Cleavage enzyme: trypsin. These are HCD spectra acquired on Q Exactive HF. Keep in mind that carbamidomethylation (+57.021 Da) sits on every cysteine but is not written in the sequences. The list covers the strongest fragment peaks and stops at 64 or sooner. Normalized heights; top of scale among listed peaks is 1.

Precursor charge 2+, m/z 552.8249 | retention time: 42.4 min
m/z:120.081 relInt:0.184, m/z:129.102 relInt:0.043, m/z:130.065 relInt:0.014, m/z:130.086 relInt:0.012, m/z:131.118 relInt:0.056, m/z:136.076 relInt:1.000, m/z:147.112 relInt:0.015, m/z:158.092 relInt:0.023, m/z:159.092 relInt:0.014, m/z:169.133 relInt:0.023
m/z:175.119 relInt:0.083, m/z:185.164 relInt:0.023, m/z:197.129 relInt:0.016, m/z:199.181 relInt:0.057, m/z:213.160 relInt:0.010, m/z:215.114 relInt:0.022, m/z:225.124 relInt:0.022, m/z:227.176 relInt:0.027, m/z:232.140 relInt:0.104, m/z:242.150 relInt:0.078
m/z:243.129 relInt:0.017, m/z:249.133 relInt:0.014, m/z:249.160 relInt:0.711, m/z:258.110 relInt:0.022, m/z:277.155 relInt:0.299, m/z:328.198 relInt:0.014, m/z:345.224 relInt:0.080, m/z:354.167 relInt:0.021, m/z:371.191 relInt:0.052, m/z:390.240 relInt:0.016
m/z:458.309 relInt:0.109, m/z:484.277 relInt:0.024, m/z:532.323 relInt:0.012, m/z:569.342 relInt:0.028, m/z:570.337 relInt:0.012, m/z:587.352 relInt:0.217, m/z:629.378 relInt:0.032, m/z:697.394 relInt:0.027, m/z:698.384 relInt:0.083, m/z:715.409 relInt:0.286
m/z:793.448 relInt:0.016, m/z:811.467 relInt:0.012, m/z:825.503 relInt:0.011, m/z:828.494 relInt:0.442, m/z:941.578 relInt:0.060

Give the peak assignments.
{"y1 +R": 175.119, "y2 +G": 232.140, "y3 +L": 345.224, "y4 +L": 458.309, "y5 +E": 587.352, "y6 +Q": 715.409, "y7 +L": 828.494, "y8 +L": 941.578, "b2 +YL": 277.155, "b3 +L": 390.240, "y1-NH3": 158.092, "y2-NH3": 215.114, "y3-NH3": 328.198, "y5-H2O": 569.342, "y6-H2O": 697.394, "y6-NH3": 698.384, "y7-NH3": 811.467, "a2": 249.160, "internal LL-CO": 199.181, "internal LL": 227.176, "internal LQ": 242.150, "internal QE": 258.110, "internal LQE": 371.191, "internal LLQE": 484.277, "imm. Y": 136.076}

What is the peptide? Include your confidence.
#1 YLLQELLGR | 0.99

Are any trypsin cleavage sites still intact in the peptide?
Zero.

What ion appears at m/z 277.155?
That's b2 at m/z 277.155, in other words the first 2 residues (YL), charge 1+.

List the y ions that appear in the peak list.
y1, y2, y3, y4, y5, y6, y7 and y8.